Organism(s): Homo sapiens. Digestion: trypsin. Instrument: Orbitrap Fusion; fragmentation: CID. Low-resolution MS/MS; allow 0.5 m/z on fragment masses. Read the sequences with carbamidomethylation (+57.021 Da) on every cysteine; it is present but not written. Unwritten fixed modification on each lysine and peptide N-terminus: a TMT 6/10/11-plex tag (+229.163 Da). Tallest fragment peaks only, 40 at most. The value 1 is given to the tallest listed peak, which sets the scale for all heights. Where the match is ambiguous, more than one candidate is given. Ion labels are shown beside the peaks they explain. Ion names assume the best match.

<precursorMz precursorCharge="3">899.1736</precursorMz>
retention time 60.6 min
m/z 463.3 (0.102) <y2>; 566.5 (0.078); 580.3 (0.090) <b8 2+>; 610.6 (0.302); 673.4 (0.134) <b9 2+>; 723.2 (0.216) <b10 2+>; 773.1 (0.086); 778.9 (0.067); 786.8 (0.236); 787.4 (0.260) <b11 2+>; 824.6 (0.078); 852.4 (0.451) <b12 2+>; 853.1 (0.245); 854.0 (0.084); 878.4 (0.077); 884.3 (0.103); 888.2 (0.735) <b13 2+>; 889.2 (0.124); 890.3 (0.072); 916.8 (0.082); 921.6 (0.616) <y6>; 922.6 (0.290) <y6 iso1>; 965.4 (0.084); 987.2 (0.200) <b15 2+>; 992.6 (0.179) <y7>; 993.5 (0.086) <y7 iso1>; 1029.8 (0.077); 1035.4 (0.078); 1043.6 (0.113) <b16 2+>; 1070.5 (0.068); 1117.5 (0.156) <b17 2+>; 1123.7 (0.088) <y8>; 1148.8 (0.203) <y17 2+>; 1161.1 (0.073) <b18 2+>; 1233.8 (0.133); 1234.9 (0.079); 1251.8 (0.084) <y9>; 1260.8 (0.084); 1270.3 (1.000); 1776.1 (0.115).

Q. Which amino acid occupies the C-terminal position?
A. Lysine [K].

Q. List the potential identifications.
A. GLYTLRPEWVQMAPTLFSK (0.99)

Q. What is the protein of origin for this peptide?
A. CDK2-associated and cullin domain-containing protein 1 (CACUL1, Q86Y37), residues 289 to 307.

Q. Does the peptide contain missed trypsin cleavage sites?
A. No, none.

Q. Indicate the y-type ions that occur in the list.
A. y2, y6, y7, y8, y9 and y17.

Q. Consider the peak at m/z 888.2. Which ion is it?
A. That's b13 2+ at m/z 888.2, in other words the first 13 residues (GLYTLRPEWVQMA), charge 2+.